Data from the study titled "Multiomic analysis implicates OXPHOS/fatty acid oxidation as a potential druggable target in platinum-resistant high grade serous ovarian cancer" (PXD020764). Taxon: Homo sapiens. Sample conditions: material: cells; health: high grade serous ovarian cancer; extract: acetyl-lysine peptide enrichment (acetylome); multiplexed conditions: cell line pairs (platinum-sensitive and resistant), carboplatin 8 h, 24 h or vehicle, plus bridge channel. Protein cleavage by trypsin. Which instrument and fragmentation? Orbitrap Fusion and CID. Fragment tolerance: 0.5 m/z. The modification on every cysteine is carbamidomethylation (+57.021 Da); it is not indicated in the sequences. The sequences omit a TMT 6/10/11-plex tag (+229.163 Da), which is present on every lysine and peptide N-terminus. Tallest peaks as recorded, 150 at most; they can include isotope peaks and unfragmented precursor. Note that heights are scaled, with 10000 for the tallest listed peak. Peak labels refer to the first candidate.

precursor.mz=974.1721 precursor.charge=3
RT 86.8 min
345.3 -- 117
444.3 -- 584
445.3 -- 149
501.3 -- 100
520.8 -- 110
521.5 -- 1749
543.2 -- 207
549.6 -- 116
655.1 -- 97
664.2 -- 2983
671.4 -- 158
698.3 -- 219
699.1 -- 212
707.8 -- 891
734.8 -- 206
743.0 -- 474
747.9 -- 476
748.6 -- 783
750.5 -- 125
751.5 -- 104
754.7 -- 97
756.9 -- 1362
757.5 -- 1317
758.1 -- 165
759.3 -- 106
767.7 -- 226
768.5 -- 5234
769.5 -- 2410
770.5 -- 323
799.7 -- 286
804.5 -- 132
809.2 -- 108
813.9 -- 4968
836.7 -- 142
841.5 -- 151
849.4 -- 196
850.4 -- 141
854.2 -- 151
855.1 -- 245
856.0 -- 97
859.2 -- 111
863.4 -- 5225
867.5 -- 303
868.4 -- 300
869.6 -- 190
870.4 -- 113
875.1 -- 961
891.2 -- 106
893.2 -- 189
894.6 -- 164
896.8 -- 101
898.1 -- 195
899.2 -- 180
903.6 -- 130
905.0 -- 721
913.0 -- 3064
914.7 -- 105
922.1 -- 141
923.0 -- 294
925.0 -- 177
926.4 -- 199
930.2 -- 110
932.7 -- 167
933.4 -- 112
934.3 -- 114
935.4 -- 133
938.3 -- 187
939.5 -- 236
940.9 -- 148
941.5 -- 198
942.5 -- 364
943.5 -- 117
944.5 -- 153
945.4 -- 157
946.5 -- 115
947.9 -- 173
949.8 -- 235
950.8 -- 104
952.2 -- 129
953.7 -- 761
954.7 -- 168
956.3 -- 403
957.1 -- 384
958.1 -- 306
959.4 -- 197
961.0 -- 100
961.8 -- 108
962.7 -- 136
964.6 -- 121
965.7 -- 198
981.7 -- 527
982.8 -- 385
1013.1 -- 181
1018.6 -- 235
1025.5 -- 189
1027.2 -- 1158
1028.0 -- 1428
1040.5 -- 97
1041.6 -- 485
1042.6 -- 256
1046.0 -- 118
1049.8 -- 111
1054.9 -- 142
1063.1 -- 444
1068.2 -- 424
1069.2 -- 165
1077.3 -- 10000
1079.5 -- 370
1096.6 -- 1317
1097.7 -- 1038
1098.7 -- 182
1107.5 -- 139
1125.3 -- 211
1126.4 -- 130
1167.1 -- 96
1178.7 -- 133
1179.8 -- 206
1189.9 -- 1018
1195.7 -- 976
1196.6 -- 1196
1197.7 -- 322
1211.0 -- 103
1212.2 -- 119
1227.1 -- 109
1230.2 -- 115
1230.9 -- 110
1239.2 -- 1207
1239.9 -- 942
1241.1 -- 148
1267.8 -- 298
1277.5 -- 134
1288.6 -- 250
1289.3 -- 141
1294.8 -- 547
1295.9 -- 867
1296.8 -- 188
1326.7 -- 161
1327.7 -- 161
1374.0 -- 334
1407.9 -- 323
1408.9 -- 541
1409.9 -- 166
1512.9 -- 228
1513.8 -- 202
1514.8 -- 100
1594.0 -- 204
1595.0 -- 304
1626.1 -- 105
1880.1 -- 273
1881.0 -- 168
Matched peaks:
y4+ 444.3
y5+ +V 543.2
y7+ +PQ 768.5
y8+ +V 867.5
y9+ +N 981.7
y10+ +D 1096.6
y11+ +V 1195.7
y12+ +V 1294.8
y13+ +I 1407.9
y15+ +SV 1594.0
y24++ 1288.6
b10++ 664.2
b11++ +S 707.8
b12++ +V 757.5
b13++ +I 813.9
b14++ +V 863.4
b15++ +V 913.0
b17++ +DN 1028.0
b18++ +V 1077.3
b20++ +PQ 1189.9
b21++ +V 1239.2
b22++ +G 1267.8
b24++ +PD 1374.0
y10-NH3+ 1079.5
b12-H2O++ 748.6
b17-H2O++ 1018.6
b18-H2O++ 1068.2
y4+ isotope 445.3
y7+ isotope 769.5
y9+ isotope 982.8
Ranked matches:
1. DRPQ[Deamidated]EADGIDSVIVVDNVPQVGPDR (prob. 70%)
Observed mass: 2919.494 Da